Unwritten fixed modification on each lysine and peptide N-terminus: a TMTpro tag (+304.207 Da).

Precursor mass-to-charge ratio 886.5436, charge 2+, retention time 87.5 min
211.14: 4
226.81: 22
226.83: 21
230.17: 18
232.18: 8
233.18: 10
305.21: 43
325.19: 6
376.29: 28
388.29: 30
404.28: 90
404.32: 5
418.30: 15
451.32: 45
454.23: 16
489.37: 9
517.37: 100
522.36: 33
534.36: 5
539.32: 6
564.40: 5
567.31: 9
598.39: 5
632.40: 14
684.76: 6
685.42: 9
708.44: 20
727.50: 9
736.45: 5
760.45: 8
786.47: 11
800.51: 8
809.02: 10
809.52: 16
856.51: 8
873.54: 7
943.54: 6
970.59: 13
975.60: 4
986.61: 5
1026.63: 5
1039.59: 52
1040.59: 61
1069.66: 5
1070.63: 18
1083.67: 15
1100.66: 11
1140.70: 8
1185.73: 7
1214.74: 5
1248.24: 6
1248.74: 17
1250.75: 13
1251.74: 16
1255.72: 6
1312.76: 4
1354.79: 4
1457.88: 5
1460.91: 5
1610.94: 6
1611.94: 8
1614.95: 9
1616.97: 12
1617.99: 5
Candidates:
1. LVDAGLLTSFK (99%)
Modifications: only the fixed ones; Elemental formula: C70[13C]14H140N14[15N]4O22; Monoisotopic mass: 1771.0741 Da; Explained intensity: 29%; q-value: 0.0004; Source protein: Transcriptional regulator (Bd1163, Q6MNS4); Measured neutral mass: 1771.073 Da; Stretches of unproven order: none
Ions assigned:
517.37: b2
451.32: y1
305.21: whole tag
418.30: b1
632.40: b3
786.47: y4
685.42: y3
489.37: a2
760.45: b5
1140.70: y8
873.54: b6
1255.72: y9
1069.66: y7
986.61: b7
598.39: y2
1354.79: y10
Probable second peptide in the scan: VLPLNEITKPSFWAK, 3+, precursor 885.87. Ions: y2 522.36, y3 708.44, b4 727.50, b6 970.59, y6 1039.59

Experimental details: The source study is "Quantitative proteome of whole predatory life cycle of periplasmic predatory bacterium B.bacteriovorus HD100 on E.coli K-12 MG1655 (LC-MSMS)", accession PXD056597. In terms of species, the sample is from Bdellovibrio bacteriovorus HD100. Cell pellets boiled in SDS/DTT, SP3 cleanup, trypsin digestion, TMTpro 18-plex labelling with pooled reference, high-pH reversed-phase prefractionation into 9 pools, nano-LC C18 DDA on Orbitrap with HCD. Experimental condition: strain: HD100 and K-12 MG1655; material: cell pellet; genotype: wild type; medium: Ca/HEPES buffer. The proteins were cleaved with trypsin. Mass spectrometer: Orbitrap Fusion Lumos.